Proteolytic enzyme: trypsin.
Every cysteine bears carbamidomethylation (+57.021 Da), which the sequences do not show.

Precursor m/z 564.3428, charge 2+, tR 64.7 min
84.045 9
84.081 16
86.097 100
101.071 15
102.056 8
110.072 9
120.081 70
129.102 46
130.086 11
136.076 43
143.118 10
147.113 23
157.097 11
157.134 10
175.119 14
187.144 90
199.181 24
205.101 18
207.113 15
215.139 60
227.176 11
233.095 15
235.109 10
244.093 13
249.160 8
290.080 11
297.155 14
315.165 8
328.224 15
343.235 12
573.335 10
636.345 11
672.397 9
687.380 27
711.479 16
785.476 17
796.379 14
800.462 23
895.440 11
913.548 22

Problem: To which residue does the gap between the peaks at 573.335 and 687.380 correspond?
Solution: The two peaks differ by 114.045; this matches asparagine (N), residue mass 114.043.

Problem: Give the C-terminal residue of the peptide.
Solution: Lysine [K].

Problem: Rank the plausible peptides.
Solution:
* TILINGALNAK (prob. 0.99)

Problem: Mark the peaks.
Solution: 84.081 = immonium K-NH3; 86.097 = immonium L/I; 129.102 = y1-H2O; 130.086 = y1-NH3; 147.113 = y1; 187.144 = a2; 199.181 = int(IL-CO); 215.139 = b2; 227.176 = int(IL); 315.165 = y3-NH3; 328.224 = b3; 573.335 = y6; 687.380 = y7; 800.462 = y8; 913.548 = y9

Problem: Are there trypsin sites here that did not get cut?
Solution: Zero missed sites.

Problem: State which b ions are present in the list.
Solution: b2 and b3.

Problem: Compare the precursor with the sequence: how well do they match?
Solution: The calculated m/z equals 564.3428; accordingly, the error equals 0.0 ppm.

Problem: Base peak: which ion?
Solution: m/z 86.097 corresponds to immonium L/I, i.e. the immonium ion of leucine or isoleucine.